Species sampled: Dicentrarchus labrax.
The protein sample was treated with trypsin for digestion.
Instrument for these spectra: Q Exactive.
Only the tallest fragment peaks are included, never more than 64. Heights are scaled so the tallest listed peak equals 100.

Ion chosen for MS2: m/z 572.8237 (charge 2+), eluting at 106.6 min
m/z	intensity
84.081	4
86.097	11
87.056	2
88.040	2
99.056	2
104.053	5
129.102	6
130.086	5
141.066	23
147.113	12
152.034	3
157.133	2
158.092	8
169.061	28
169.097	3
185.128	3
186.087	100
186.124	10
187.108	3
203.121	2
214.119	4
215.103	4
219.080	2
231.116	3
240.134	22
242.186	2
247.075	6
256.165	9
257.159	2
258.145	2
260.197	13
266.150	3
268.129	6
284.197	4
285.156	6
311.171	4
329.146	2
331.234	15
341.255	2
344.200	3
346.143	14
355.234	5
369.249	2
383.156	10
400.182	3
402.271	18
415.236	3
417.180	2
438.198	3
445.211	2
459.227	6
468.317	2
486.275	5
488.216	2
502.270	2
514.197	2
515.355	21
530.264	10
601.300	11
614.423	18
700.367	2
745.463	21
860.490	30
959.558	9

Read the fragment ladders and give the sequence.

For the precursor at m/z 572.8237 in charge state 2+, the neutral mass is 1143.633 Da.

We read the y series from the C-terminus, starting from water plus a proton (19.018):
y1 147.113: +128.095 = K
y2 260.197: +113.084 = L/I
y3 331.234: +71.037 = A
y4 402.271: +71.037 = A
y5 515.355: +113.084 = L/I
y6 614.423: +99.068 = V
y7 745.463: +131.040 = M
y8 860.490: +115.027 = D
y9 959.558: +99.068 = V
Mass difference, last y ion to MH+: 185.08 = a gap (could be A + N, or G + Q, in either order)

For the b series, read from the N-terminus and start from a proton (1.007):
b2 186.087: +185.080 = a gap (could be A + N, or G + Q, in either order)
b3 285.156: +99.069 = V
b4 400.182: +115.026 = D

Putting the steps together: <185.080>VDMVLAALK. This is not a full sequence. Leu and Ile weigh the same, so both are written L.

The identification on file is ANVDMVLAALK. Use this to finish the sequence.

185.080 Da is AN, whose residues add up to 185.080.
The whole peptide comes to 1143.632 Da, against 1143.633 measured.

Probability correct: 99%
Peak identities: {"imm. K-NH3": 84.08, "imm. L/I": 86.10, "imm. N": 87.06, "imm. D": 88.04, "imm. M": 104.05, "y1-H2O": 129.10, "y1-NH3": 130.09, "y1": 147.11, "int. LA-CO": 157.13, "a2": 158.09, "b2-NH3": 169.06, "int. LA": 185.13, "b2": 186.09, "int. NV-CO": 186.12, "int. VD-CO": 187.11, "int. MV-CO": 203.12, "int. NV": 214.12, "int. VD": 215.10, "int. DM-CO": 219.08, "int. MV": 231.12, "y2-H2O": 242.19, "int. DM": 247.08, "int. LAA": 256.17, "a3": 257.16, "y2": 260.20, "b3-NH3": 268.13, "int. VLA": 284.20, "b3": 285.16, "int. NVD": 329.15, "y3": 331.23, "int. MVL": 344.20, "int. VDM": 346.14, "int. VLAA": 355.23, "int. LAAL": 369.25, "b4-NH3": 383.16, "b4": 400.18, "y4": 402.27, "int. MVLA": 415.24, "int. VDMV": 445.21, "int. DMVL": 459.23, "b5-NH3": 514.20, "y5": 515.36, "y6": 614.42, "y7": 745.46, "y8": 860.49, "y9": 959.56}